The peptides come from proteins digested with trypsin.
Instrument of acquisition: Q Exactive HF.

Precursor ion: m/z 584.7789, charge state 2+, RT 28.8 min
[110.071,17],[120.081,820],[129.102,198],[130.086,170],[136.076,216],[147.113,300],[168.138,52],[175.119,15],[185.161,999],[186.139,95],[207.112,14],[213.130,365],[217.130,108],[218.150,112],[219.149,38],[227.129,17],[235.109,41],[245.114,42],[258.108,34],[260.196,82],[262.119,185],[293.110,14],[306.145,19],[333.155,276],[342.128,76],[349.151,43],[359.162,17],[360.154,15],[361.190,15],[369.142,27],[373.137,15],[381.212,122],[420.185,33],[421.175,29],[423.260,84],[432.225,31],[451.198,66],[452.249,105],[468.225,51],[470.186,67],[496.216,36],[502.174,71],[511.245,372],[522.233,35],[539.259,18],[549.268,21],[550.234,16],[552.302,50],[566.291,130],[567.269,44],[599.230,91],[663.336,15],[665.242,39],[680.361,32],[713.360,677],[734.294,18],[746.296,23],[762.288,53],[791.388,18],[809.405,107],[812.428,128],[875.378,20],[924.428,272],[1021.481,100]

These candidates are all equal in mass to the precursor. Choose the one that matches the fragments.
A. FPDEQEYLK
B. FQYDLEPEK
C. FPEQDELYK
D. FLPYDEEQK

FPDEQEYLK, candidate A.

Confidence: 0.99
What each peak is:
| m/z | ion |
|---|---|
| 120.081 | imm F |
| 129.102 | y1-18 |
| 130.086 | y1-17 |
| 136.076 | imm Y |
| 147.113 | y1 |
| 217.130 | a2 |
| 260.196 | y2 |
| 342.128 | int(PDE) |
| 360.154 | b3 |
| 373.137 | int(DEQ) |
| 423.260 | y3 |
| 470.186 | int(PDEQ) |
| 502.174 | int(DEQE) |
| 511.245 | y8^2 |
| 552.302 | y4 |
| 599.230 | int(PDEQE) |
| 663.336 | y5-17 |
| 680.361 | y5 |
| 746.296 | b6 |
| 762.288 | int(PDEQEY) |
| 791.388 | y6-18 |
| 809.405 | y6 |
| 924.428 | y7 |
| 1021.481 | y8 |